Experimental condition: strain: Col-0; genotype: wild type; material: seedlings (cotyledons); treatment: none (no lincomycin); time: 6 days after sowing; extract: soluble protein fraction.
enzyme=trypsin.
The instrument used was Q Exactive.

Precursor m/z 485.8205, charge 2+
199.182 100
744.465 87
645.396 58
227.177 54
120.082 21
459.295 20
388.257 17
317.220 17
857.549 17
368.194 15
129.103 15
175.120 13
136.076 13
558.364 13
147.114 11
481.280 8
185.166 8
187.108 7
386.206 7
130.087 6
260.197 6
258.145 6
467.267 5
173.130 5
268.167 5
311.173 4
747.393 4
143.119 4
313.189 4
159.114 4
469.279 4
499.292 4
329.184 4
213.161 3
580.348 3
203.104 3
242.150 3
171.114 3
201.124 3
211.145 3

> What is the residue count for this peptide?
Residue count: 10.

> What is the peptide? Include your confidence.
ILVSVAAGIK (confidence 0.99)

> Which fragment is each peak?
129.103 y1-H2O, 130.087 y1-NH3, 143.119 internal VA-CO, 147.114 y1, 159.114 internal VS-CO, 171.114 internal VA, 185.166 internal LV-CO, 187.108 internal VS, 199.182 a2, 213.161 internal LV, 227.177 b2, 242.150 internal VAA, 258.145 internal SVA, 260.197 y2, 313.189 internal AAGI, 317.220 y3, 329.184 internal SVAA, 388.257 y4, 459.295 y5, 558.364 y6, 645.396 y7, 744.465 y8, 857.549 y9

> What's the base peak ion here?
mz=199.182; ion=a2; description=the first 2 residues (IL), charge 1+, minus CO